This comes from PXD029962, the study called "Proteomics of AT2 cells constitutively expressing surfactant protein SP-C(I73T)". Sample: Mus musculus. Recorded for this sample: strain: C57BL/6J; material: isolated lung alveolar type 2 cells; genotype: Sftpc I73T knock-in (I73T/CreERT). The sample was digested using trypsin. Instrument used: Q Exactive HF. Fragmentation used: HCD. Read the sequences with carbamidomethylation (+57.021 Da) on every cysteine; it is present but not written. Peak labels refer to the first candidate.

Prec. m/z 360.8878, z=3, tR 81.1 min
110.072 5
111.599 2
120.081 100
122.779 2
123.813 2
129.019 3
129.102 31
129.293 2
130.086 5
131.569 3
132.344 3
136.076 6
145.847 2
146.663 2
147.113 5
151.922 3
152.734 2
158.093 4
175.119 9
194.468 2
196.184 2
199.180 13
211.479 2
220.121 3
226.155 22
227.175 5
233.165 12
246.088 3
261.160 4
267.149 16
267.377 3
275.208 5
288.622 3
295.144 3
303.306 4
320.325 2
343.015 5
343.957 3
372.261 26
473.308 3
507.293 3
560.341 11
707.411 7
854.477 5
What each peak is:
147.11 y1
275.21 y2
372.26 y3
473.31 y4
560.34 y5
707.41 y6
854.48 y7
227.18 b2
129.10 y1-H2O
130.09 y1-NH3
199.18 a2
226.16 internal PK
233.17 internal LF-CO
261.16 internal LF
267.15 internal FF-CO
295.14 internal FF
120.08 imm F
Match: ILFFSTPKK
Estimated probability: 99%
Lower-ranked matches: none in contention
Chemical formula: C54H85N11O12
Intensity explained: 76%
Bond coverage: 7 of 8
Protein: 26S proteasome non-ATPase regulatory subunit 8 (Psmd8, Q9CX56)
Position in protein: 293-301
Taxon: Mus musculus
Precursor neutral mass: 1079.642 Da
Order not shown by the fragments: none